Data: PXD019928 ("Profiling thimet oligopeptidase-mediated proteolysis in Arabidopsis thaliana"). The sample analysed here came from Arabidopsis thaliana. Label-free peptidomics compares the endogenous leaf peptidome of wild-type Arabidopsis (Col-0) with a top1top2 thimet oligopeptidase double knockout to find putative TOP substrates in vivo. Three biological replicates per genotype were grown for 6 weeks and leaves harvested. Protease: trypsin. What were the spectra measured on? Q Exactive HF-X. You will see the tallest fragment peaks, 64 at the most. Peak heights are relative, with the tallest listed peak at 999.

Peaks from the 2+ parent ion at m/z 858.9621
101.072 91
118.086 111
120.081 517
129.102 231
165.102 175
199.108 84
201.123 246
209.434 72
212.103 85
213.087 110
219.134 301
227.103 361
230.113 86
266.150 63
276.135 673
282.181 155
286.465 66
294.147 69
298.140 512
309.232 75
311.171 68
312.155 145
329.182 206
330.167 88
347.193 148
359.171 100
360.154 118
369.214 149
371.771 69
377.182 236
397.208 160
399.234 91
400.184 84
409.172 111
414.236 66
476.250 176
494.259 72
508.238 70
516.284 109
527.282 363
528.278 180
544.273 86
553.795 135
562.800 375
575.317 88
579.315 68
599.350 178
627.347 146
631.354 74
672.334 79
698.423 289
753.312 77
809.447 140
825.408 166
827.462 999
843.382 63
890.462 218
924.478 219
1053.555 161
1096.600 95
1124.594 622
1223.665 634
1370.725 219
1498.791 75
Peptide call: VTVKGNVEPEAVFQTV 99%
PTMs: none; Molecular formula: C77H125N19O25; Calculated mass: 1715.9094 Da; Precursor mass error: +0.1 ppm; Share of listed intensity explained: 78%; Bond coverage: 10 of 15; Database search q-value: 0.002; Measured neutral mass: 1715.910 Da; Termini: one end was not made by the enzyme; Order not shown by the fragments: V1-T2, V3-N6, P9-E10
Annotation:
101.072 91 Q immonium
118.086 111 y1
120.081 517 F immonium
129.102 231 ?
165.102 175 ?
199.108 84 internal EP-28
201.123 246 b2
209.434 72 ?
212.103 85 internal QT-18
213.087 110 ?
219.134 301 y2
227.103 361 internal EP
230.113 86 internal QT
266.150 63 ?
276.135 673 internal FQ
282.181 155 b3-18
286.465 66 ?
294.147 69 ?
298.140 512 internal PEA
309.232 75 ?
311.171 68 ?
312.155 145 ?
329.182 206 y3-18
330.167 88 y3-17
347.193 148 y3
359.171 100 internal FQT-18
360.154 118 ?
369.214 149 ?
371.771 69 ?
377.182 236 internal FQT
397.208 160 internal PEAV
399.234 91 internal VKGN
400.184 84 internal GNVE
409.172 111 ?
414.236 66 b8(2+)
476.250 176 y4-18
494.259 72 y4
508.238 70 ?
516.284 109 ?
527.282 363 b10(2+)
528.278 180 ?
544.273 86 internal PEAVF
553.795 135 b11-18(2+)
562.800 375 b11(2+)
575.317 88 y5-18
579.315 68 ?
599.350 178 b6
627.347 146 ?
631.354 74 ?
672.334 79 internal PEAVFQ
698.423 289 b7
753.312 77 ?
809.447 140 b8-18
825.408 166 ?
827.462 999 b8
843.382 63 ?
890.462 218 y8
924.478 219 ?
1053.555 161 b10
1096.600 95 a11
1124.594 622 b11
1223.665 634 b12
1370.725 219 b13
1498.791 75 b14